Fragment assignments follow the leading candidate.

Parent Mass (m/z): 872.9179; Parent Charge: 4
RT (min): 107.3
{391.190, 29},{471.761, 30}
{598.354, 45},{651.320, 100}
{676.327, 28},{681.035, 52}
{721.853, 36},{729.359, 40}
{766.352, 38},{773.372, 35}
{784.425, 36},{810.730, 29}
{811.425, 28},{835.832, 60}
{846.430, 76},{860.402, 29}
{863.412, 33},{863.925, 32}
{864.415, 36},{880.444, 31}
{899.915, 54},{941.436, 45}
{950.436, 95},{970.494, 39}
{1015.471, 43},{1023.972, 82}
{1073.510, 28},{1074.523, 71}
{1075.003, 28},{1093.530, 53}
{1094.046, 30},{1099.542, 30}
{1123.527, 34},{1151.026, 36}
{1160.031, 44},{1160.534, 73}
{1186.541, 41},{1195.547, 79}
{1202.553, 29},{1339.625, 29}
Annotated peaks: 651.320 y5, 950.436 y16++, 1023.972 y17++, 1195.547 y21++, 1160.534 y20++ isotope, 899.915 y15++, 941.436 y16-H2O++, 1160.031 y20++, 1186.541 y21-H2O++, 766.352 y6, 784.425 b7, 1151.026 y20-H2O++, 721.853 b13++, 1099.542 b9, 1202.553 y10, 1073.510 y9
Sequence: LNVQKSNWEAGNTFTC[+57.0215]SVLHEGLHN[+0.9840]HHTEK - good, 85%
Modifications: carbamidomethylation on C16 and deamidation on N25 | Monoisotopic mass: 3487.6327 Da | Precursor mass error: +2.8 ppm | Share of listed intensity explained: 47% | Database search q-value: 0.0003 | Measured neutral mass: 3487.642 Da | Stretches of unproven order: L1-N7, W8-E9, G11-T13, C16-H20, G22-H24, H26-K30

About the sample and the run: Species listed for the study: Homo sapiens and Mus musculus. The proteins had been digested by trypsin. Instrument: Q Exactive.